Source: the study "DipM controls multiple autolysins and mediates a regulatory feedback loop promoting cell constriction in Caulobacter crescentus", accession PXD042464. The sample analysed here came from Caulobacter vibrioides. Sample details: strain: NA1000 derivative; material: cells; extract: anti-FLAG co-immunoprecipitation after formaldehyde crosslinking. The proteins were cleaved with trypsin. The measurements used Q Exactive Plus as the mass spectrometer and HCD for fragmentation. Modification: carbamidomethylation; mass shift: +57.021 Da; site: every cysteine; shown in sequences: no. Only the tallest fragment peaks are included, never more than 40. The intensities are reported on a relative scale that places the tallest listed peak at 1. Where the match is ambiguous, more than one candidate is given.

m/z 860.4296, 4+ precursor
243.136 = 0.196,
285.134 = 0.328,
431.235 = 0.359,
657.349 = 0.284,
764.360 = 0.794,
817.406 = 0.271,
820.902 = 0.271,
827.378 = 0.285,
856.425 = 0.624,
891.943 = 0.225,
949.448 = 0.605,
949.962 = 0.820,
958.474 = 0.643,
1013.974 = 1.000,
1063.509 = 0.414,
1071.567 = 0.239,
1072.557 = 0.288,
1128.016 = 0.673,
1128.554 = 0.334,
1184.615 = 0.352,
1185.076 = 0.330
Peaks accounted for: b2 285.134, y4 431.235, b12 2+ 657.349, y14 2+ 764.360, y8 817.406, y15 2+ 820.902, b8-H2O 827.378, y16 2+ 856.425, y17 2+ 891.943, y18 2+ 949.448, b9 958.474, y19 2+ 1013.974, y20 2+ 1063.509, b10 1071.567, y21 2+ 1128.016
Candidate peptides:
#1 FHPATGFSLLLEVEDAALNNRPNDATVDAQGR, 90%
Modified residues: none; Molecular formula: C149H232N44O50; Theoretical neutral mass: 3437.6964 Da; Error: -2.1 ppm; Intensity explained: 75%; Source protein: D-xylonolactone lactonase (xylC, Q9A9Z1); Taxon: Caulobacter vibrioides